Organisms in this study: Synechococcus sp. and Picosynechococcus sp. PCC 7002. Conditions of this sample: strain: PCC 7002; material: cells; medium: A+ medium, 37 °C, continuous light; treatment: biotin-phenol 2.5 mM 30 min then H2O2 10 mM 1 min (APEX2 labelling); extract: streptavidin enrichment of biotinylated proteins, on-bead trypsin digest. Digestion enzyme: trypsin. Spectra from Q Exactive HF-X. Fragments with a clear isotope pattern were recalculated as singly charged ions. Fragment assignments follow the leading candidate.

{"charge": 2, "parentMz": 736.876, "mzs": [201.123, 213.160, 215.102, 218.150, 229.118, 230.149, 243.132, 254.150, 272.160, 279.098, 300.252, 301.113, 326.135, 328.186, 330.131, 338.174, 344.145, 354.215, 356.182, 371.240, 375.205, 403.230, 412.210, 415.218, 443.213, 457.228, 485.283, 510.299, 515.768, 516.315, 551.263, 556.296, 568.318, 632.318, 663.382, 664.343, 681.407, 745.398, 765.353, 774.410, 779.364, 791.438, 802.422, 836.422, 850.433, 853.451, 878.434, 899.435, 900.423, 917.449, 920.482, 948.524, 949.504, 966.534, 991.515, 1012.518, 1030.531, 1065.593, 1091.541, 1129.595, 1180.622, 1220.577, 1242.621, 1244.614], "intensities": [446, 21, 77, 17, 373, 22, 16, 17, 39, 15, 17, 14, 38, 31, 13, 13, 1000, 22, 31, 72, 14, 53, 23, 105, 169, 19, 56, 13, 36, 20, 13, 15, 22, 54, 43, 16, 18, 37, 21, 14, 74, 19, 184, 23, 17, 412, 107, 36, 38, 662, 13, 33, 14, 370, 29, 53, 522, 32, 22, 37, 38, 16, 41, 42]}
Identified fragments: [(917.449, "y8"), (1030.531, "y9 +L"), (515.768, "y9++"), (1129.595, "y10 +V"), (1244.614, "y11 +D"), (229.118, "b2 +LD"), (344.145, "b3 +D"), (443.213, "b4 +V"), (556.296, "b5 +L"), (900.423, "b8 +SEQ"), (899.435, "y8-H2O"), (1012.518, "y9-H2O"), (326.135, "b3-H2O"), (201.123, "a2"), (415.218, "a4"), (213.160, "internal VL"), (215.102, "internal DV"), (328.186, "internal DVL"), (330.131, "internal DDV")]
Rank 1: LDDVLSEQVNGQR [weak, 40%]; or another sequence or form [weak, 60%]